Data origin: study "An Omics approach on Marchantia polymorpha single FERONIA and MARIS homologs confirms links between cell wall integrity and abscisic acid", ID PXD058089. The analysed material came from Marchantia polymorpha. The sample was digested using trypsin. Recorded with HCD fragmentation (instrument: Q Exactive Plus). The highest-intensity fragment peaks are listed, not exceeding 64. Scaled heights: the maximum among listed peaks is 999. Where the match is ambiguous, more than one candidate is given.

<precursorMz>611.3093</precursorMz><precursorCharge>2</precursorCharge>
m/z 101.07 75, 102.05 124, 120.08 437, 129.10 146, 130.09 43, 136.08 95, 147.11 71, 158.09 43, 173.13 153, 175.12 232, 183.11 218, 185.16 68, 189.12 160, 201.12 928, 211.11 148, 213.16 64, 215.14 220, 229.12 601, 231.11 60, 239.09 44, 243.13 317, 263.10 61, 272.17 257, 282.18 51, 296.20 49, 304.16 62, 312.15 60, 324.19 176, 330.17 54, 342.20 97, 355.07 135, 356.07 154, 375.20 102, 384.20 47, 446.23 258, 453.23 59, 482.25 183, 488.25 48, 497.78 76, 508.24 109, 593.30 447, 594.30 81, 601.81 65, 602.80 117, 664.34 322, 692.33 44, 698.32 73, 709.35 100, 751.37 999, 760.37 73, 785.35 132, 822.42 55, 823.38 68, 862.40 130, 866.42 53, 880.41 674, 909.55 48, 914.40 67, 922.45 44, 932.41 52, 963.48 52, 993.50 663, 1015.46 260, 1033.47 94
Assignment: EVLESAFAAER (confidence 0.99)
Calculated monoisotopic mass: 1220.6037 Da
Matched intensity: 67%
Cleavages seen: 9 of 10
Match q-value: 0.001
From protein: C-CAP/cofactor C-like domain-containing protein (AXG93_613s1030, A0A176VNS2)
Residues: 95-105
Termini: one end was not made by the enzyme
Order taken from the database: E1-V2
Annotated peaks: 102.05 = a1, 120.08 = immonium F, 158.09 = y1-NH3, 175.12 = y1, 185.16 = internal-VL-CO, 201.12 = a2, 211.11 = b2-H2O, 213.16 = internal-VL, 215.14 = internal-LE-CO, 229.12 = b2, 243.13 = internal-LE, 304.16 = y2, 312.15 = internal-LES-H2O, 324.19 = b3-H2O, 330.17 = internal-LES, 342.20 = b3, 375.20 = y3, 446.23 = y4, 453.23 = b4-H2O, 593.30 = y5, 602.80 = parent-NH3++, 664.34 = y6, 751.37 = y7, 862.40 = y8-H2O, 880.41 = y8, 993.50 = y9